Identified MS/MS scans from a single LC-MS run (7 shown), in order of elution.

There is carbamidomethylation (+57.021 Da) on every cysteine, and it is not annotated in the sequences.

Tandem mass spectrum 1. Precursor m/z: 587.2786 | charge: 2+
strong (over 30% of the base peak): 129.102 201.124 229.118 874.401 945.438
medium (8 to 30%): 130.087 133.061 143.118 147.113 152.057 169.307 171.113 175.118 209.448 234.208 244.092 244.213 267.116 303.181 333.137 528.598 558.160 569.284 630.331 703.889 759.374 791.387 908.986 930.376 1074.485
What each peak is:
y1	175.118
a2	201.124
b2	229.118
internal-EN	244.092
y5	630.331
y6	759.374
y7	874.401
y8	945.438
y9	1074.485
Suggested sequence: VEADENNINR
How sure: confident
Modifications: none
Elemental formula: C46H76N16O20
Residues whose order the peaks leave open: N6-N9

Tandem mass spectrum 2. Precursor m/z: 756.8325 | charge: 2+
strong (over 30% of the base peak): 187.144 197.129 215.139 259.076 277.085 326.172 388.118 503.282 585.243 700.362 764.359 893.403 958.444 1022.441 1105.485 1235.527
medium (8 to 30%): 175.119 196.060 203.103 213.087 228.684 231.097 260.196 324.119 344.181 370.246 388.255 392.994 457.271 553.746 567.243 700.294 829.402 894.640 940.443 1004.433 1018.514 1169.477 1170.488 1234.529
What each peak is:
a2	187.144
b2-H2O	197.129
internal-TE-CO	203.103
internal-TE-H2O	213.087
b2	215.139
internal-TE	231.097
internal-EM(+15.99)-H2O	259.076
y2	260.196
internal-EM(+15.99)	277.085
b3-H2O	326.172
b3	344.181
y3-H2O	370.246
y3	388.255
y4	503.282
y9++	585.243
y11++	700.294
y6-CH4SO	700.362
y6	764.359
y7-CH4SO	829.402
y7	893.403
y8-CH4SO	958.444
y8-H2O	1004.433
y8	1022.441
y9-CH4SO	1105.485
y9	1169.477
y9 13C	1170.488
y10-CH4SO	1234.529
y10-CH4SO 13C	1235.527
Suggested sequence: ITEM(+15.99)EENM(+15.99)DQLK
How sure: confident
Modifications: oxidation on M4 and oxidation on M8
Elemental formula: C60H101N15O26S2
Residues whose order the peaks leave open: N7-M8, L11-K12

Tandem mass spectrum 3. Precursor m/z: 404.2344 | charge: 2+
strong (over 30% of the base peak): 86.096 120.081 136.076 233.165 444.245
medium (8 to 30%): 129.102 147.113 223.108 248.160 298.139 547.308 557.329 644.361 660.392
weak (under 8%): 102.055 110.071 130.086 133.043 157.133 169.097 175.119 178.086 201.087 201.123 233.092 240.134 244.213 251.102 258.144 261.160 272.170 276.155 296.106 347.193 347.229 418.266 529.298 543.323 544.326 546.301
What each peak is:
immonium L/I	86.096
immonium E	102.055
immonium F	120.081
y1-H2O	129.102
y1-NH3	130.086
y1	147.113
internal-EA	201.087
y4-NH3++	201.123
a2	233.165
y2	248.160
b2	261.160
y3	347.229
y4	418.266
y5-H2O	529.298
y5	547.308
y6	660.392
Suggested sequence: FIEAVTK
How sure: confident
Modifications: none
Elemental formula: C38H62N8O11
Residues whose order the peaks leave open: none
Another precursor seems to contribute: YSLPAEK (2+, m/z 404.22): b2 251.102, y2 276.155, y3 347.193, y4 444.245, y5 557.329, y6 644.361

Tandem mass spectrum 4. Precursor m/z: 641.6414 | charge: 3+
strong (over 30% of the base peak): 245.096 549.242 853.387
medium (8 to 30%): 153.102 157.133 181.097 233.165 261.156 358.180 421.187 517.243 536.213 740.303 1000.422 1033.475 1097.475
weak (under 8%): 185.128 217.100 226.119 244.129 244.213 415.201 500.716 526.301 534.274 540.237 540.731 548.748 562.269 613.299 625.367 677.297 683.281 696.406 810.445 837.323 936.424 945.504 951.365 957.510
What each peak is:
a2	233.165
b2	261.156
y4	526.301
y5	625.367
y6	696.406
y7	810.445
y8	957.510
Suggested sequence: FLENCSGSAFNAVEHIK
How sure: fairly confident
Modifications: only the fixed ones
Elemental formula: C84H127N23O27S
Residues whose order the peaks leave open: F1-L2, E3-A9, E14-K17

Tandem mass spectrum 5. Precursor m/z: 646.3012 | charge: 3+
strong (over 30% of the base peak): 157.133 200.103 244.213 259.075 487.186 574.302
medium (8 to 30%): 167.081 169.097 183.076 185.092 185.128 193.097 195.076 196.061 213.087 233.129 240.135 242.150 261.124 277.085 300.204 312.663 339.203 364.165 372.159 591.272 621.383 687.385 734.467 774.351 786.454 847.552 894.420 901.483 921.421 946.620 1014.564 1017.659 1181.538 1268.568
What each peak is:
a2	157.133
b2	185.128
b3	242.150
y10++	591.272
y7	774.351
y8	921.421
y10	1181.538
y11	1268.568
Suggested sequence: ALGYYTSPYFGGHNFDK
How sure: fairly confident
Modifications: none
Elemental formula: C92H121N21O26
Residues whose order the peaks leave open: A1-L2, Y4-T6, P8-Y9, G11-K17
Another precursor seems to contribute: EM(+15.99)LDVIPLGCK (2+, m/z 645.82): b2 277.085, y3 364.165, y5 574.302, y6 687.385, y7 786.454, y8 901.483, y9 1014.564

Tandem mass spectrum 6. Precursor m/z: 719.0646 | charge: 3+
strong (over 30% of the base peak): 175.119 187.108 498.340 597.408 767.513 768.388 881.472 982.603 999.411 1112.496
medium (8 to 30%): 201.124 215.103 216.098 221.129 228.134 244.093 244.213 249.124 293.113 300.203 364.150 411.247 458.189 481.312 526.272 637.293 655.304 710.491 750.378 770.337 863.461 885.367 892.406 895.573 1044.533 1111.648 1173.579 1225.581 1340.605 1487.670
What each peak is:
y1	175.119
b2	201.124
internal-SQ	216.098
internal-YE	293.113
y4-NH3	481.312
y4	498.340
y5	597.408
b6-H2O	637.293
b6	655.304
y6	710.491
b7-H2O	750.378
y7	767.513
b7	768.388
b8-H2O	863.461
b8	881.472
y8	895.573
y9	982.603
b9	1044.533
y10	1111.648
b10	1173.579
Suggested sequence: SLEHSTILYESQGLVPLLR
How sure: confident
Modifications: none
Elemental formula: C97H159N25O30
Residues whose order the peaks leave open: S1-L2, E3-T6, P16-L18

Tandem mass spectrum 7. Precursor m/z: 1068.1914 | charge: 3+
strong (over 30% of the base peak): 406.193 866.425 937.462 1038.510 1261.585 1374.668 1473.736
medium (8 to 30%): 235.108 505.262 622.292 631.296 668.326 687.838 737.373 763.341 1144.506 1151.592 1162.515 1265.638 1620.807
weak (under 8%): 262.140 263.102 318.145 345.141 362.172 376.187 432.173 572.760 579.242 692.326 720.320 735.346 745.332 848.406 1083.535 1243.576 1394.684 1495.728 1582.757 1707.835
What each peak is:
a2	235.108
y2	262.140
b2	263.102
internal-TEN	345.141
internal-PTY	362.172
b3	376.187
y4	406.193
internal-STEN	432.173
y5	505.262
b10-H2O++	572.760
b11-H2O++	622.292
b11++	631.296
y6	668.326
b12++	687.838
a6	735.346
b13++	737.373
b6-H2O	745.332
b6	763.341
y8	866.425
y9	937.462
y10	1038.510
b10-H2O	1144.506
y11	1151.592
b10	1162.515
b11-H2O	1243.576
b11	1261.585
y12	1265.638
b12	1374.668
y13	1394.684
b13	1473.736
y14	1495.728
y15	1582.757
b14	1620.807
b15	1707.835
Suggested sequence: DFLYSHPNSTVLVFSTENITAPTYVGSDK
How sure: confident
Modifications: none
Elemental formula: C145H216N34O48
Residues whose order the peaks leave open: D1-F2, Y4-H6, P7-T10, P22-T23, G26-S27, D28-K29

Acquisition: The sample was prepared from Entamoeba histolytica HM-1:IMSS. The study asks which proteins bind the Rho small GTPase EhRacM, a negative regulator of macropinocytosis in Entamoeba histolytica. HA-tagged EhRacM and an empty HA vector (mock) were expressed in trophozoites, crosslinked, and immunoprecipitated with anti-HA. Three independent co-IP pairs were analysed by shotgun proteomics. Sample details: strain: HM-1:IMSS; material: trophozoites; genotype: HA-EhRacM overexpression; treatment: DSP crosslinking; medium: BIS medium; extract: anti-HA co-immunoprecipitation eluate. The digestion used trypsin. The mass spectrometer was Orbitrap Fusion Lumos.